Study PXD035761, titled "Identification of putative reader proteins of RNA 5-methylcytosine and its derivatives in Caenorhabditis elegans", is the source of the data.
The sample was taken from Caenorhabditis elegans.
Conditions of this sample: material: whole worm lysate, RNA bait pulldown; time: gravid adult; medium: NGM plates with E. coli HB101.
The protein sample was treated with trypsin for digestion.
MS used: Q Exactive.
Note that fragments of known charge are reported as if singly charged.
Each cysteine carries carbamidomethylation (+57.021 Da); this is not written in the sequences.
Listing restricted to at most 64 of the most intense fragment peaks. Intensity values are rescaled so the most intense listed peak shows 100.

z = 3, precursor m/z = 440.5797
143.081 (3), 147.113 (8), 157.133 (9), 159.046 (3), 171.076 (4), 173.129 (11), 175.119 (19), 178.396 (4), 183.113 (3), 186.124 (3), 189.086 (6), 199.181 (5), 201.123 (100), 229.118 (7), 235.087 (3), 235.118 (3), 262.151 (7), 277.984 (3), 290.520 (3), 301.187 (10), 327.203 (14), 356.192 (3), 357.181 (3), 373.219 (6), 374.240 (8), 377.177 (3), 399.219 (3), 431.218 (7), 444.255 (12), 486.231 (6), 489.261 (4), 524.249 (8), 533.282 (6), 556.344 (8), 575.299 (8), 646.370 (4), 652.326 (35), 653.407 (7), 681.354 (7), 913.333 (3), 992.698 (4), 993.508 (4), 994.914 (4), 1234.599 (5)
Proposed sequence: PHVQALVMAPTR - firm, 99%
Modified residues: none
Formula: C58H98N18O15S
Theoretical neutral mass: 1318.7180 Da
Precursor mass error: -0.5 ppm
Intensity explained: 16%
Backbone bonds with an ion: 7 of 11
Protein: Eukaryotic initiation factor 4A (inf-1, P27639)
Neutral mass: 1318.717 Da
Specificity: one end was not made by the enzyme
Order not shown by the fragments: P1-H2, V3-A5, P10-T11
Ion assignments:
y1 175.119
b2 235.118
y3-NH3 356.192
y3 373.219
y4 444.255
b5 533.282
y5 575.299
b6 646.370